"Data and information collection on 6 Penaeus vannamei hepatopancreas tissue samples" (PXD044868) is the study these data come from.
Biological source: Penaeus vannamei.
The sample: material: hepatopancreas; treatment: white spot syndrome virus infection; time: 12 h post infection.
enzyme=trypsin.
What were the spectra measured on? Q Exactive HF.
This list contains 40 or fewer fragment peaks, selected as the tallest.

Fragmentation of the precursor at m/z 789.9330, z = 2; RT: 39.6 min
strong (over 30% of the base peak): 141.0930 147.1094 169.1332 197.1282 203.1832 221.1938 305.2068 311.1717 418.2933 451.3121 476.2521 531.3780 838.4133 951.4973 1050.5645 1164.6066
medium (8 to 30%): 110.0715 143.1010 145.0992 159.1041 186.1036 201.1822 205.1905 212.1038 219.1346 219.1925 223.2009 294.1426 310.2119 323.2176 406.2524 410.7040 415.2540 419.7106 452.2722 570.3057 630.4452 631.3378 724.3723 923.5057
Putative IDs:
1. (+304.21)-TGSSSNLVNPVLS: weak, 50%
2. (+304.21)-TGSSSNIVNPVLS: weak, 50%
Observed mass: 1577.851 Da
Fragment assignments under the best match:
ion	m/z
y2	219.1346
int(PVL)	310.2119
b1	406.2524
y4	415.2540
b5	724.3723
b6	838.4133
a7	923.5057
b7	951.4973
b8	1050.5645
b9	1164.6066